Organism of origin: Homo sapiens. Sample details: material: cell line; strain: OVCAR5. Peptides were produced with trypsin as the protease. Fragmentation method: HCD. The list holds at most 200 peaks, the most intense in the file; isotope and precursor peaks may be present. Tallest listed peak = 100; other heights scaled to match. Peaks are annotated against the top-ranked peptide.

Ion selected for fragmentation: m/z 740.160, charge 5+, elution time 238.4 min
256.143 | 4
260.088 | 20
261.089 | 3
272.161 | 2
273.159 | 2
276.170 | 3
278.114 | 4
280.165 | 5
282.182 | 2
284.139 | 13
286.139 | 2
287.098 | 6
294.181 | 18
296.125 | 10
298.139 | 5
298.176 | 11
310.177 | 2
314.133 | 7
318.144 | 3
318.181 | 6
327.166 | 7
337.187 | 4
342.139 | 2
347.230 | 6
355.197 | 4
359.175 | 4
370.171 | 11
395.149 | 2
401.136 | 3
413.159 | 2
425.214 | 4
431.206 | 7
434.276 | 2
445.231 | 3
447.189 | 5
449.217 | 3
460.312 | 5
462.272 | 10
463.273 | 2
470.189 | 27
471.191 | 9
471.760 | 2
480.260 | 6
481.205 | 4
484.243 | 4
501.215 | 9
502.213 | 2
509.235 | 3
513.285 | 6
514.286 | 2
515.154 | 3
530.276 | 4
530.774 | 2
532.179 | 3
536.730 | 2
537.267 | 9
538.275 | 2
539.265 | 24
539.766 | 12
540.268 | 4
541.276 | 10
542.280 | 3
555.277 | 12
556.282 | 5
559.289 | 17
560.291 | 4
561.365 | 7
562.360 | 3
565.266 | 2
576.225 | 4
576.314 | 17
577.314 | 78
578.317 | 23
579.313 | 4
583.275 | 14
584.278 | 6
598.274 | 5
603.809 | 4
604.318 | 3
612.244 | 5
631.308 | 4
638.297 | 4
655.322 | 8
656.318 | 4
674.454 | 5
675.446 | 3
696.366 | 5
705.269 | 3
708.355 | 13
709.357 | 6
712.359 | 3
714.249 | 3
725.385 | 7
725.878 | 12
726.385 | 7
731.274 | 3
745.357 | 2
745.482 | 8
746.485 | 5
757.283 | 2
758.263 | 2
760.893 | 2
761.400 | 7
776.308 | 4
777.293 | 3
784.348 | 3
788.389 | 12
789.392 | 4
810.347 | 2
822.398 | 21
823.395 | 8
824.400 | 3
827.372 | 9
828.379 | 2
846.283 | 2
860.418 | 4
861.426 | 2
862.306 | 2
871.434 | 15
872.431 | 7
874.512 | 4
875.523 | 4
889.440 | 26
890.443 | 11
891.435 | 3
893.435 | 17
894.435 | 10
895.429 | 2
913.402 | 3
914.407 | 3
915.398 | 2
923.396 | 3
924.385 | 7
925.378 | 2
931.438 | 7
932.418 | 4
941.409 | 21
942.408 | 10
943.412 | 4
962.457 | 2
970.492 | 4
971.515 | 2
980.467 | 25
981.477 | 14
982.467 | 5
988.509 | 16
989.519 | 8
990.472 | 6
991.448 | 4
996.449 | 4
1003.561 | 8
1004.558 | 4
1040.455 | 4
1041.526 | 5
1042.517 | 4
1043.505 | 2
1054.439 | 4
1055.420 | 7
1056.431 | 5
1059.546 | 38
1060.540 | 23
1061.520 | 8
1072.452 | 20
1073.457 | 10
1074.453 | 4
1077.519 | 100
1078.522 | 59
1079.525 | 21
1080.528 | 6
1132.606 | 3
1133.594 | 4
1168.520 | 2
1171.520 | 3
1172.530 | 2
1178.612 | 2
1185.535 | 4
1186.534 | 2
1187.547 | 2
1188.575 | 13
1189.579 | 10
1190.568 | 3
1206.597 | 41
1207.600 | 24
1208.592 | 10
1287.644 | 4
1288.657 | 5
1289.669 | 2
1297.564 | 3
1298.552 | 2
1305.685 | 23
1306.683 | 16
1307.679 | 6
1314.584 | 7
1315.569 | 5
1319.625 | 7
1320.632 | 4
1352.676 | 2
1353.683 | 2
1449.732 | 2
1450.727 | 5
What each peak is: 294.181: y2+, 480.260: y3+, 577.314: y4+, 708.355: y5+, 822.398: y6+, 893.435: y7+, 980.467: y8+, 1077.519: y9+, 539.265: y9++, 462.272: b4+, 576.314: b5+, 337.187: b6++, 788.389: b7+, 889.440: b8+, 988.509: b9+, 1059.546: b10+, 530.276: b10++, 603.809: b11++, 1305.685: b12+, 276.170: y2-H2O+, 962.457: y8-H2O+, 1187.547: y21-NH3++, 282.182: b3-NH3+, 559.289: b5-NH3+, 871.434: b8-H2O+, 970.492: b9-H2O+, 1041.526: b10-H2O+, 1042.517: b10-NH3+, 1288.657: b12-NH3+, 434.276: a4+, 256.143: PW-CO internal, 272.161: TVA internal, 278.114: YN internal, 280.165: PIS-H2O internal, 284.139: PW internal, 287.098: NGD internal, 296.125: PDT-H2O internal, 298.176: PIS internal, 314.133: PDT internal, 318.181: VAF internal, 355.197: PISG internal, 359.175: NML internal, 370.171: PSAN internal, 431.206: PWF internal, 484.243: PDTVA internal, 501.215: PSANM internal, 541.276: PISGW internal, 631.308: PDTVAF internal, 655.322: PISGWN internal, 463.273: b4+ isotope, 530.774: b10++ isotope, 539.766: y9++ isotope, 540.268: y9++ 2nd isotope, 542.280: PISGW internal isotope, 560.291: b5-NH3+ isotope, 578.317: y4+ isotope, 709.357: y5+ isotope, 789.392: b7+ isotope, 823.395: y6+ isotope, 824.400: y6+ 2nd isotope, 872.431: b8-H2O+ isotope, 890.443: b8+ isotope, 894.435: y7+ isotope, 981.477: y8+ isotope, 989.519: b9+ isotope, 1060.540: b10+ isotope, 1078.522: y9+ isotope, 1079.525: y9+ 2nd isotope, 1080.528: y9+ 3rd isotope, 1289.669: b12-NH3+ isotope, 1306.683: b12+ isotope, 1307.679: b12+ 2nd isotope
Assignment: KIGYNPDTVAFVPISGWNGDNMLEPSANMPWFK with an M+1 precursor [likely] or KIGYNPDTVAFVPISGWN[Deamidated]GDNMLEPSANMPWFK [long shot]
Measured neutral mass: 3695.764 Da (M+1 peak)